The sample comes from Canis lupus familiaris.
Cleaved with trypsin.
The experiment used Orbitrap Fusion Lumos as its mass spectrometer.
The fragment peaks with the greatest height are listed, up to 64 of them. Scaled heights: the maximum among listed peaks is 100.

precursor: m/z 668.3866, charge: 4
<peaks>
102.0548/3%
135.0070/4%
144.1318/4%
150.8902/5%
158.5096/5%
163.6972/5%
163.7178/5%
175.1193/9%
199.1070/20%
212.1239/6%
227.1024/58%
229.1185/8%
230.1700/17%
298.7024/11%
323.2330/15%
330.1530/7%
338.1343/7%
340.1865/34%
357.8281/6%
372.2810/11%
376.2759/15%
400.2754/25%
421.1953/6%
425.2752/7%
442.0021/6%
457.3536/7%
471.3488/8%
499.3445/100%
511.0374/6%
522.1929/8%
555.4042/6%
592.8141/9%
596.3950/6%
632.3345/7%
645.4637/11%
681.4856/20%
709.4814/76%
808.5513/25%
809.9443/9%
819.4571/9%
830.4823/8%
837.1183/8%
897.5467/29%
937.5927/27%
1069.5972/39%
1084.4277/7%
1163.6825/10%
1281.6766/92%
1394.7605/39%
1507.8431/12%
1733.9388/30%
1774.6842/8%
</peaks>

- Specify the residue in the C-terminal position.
  Arginine [R].

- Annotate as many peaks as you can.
  175.1193 [y1 +R], 645.4637 [y3 +LK[+229.1629]], 323.2330 [y3²⁺], 897.5467 [y5 +HD], 1069.5972 [y7 +GD], 592.8141 [y8²⁺ +D], 1281.6766 [y9 +P], 1394.7605 [y10 +L], 1507.8431 [y11 +I], 1733.9388 [y13 +PE], 400.2754 [b2 +[+229.1629]-GI], 499.3445 [b3 +V], 596.3950 [b4 +P], 709.4814 [b5 +I], 808.5513 [b6 +V], 937.5927 [b7 +E], 1163.6825 [b9 +PE], 632.3345 [y9-H2O²⁺], 809.9443 [y12-H2O²⁺], 372.2810 [a2], 471.3488 [a3], 681.4856 [a5], 199.1070 [EP-CO internal], 227.1024 [EP internal], 229.1185 [VE internal], 340.1865 [PEI internal], 522.1929 [PDGDH internal], 102.0548 [imm. E], 230.1700 [cleaved tag]

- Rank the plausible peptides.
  {"[+229.1629]-GIVPIVEPEILPDGDHDLK[+229.1629]R": "very strong, 99%"}

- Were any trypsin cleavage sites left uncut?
  1, on the C-terminal side of K19.

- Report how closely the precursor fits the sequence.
  m/z calculated: 668.3862. Resulting error: +0.6 ppm.

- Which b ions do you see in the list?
  b2, b3, b4, b5, b6, b7 and b9.